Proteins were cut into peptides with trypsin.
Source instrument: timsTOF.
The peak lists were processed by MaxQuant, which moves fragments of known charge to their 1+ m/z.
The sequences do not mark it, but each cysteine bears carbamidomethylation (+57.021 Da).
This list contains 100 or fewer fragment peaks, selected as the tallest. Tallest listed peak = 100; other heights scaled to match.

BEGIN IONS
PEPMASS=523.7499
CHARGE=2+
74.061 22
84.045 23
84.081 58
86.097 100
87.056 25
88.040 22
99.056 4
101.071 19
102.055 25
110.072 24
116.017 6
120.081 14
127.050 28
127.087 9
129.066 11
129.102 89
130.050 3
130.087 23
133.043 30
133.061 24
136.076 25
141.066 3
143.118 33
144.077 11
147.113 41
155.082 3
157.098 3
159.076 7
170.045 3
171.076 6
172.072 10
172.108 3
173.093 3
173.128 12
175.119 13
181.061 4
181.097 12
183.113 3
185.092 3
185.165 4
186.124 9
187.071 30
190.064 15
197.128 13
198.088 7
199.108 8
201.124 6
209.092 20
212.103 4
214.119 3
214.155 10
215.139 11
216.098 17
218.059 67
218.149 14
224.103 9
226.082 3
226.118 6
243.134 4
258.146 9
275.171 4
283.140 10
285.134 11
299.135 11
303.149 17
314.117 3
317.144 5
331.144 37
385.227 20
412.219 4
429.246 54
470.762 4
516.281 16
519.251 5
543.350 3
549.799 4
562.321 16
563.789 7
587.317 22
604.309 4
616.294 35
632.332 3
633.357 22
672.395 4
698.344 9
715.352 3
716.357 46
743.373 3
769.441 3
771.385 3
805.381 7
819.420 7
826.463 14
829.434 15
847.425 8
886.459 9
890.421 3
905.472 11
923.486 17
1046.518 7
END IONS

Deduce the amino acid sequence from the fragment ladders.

The 2+ precursor ion, m/z 523.7499, has neutral mass 1045.485 Da.

y series, read from the C-terminus, starting from water plus a proton (19.018):
y1 147.113: +128.095 = K
y2 275.171: +128.058 = Q
y4 429.246: +154.075 = possibly G + P (order not shown)
y5 516.281: +87.035 = S
y6 587.317: +71.036 = A
y7 716.357: +129.040 = E
y8 829.434: +113.077 = L/I
y9 886.459: +57.025 = G
Subtracting the last y ion from MH+: 160.03 = C(+57.02)

Starting from a proton (1.007), the b series reads from the N-terminus:
b2 218.059: +217.052 = possibly C(+57.02) + G (order not shown)
b3 331.144: +113.085 = L/I

Partial sequence: CGLEAS<gap 154.075>QK. Each L may be isoleucine.

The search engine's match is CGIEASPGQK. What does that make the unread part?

154.075 Da is PG, whose residues add up to 154.074.
Peptide mass: 1045.486 Da (calculated).

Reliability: confident, 99%
Peak identities: Imm-E-18 at 84.05 | Imm-K-17 at 84.08 | Imm-L/I at 86.10 | Imm-Q at 101.07 | Imm-E at 102.06 | y1-18 at 129.10 | y1-17 at 130.09 | a1 at 133.04 | y1 at 147.11 | a2 at 190.06 | b2 at 218.06 | y2-17 at 258.15 | y2 at 275.17 | int(PGQ) at 283.14 | a3 at 303.15 | b3 at 331.14 | y4-17 at 412.22 | y4 at 429.25 | y5 at 516.28 | y6 at 587.32 | y7-18 at 698.34 | y7 at 716.36 | y8 at 829.43 | y9 at 886.46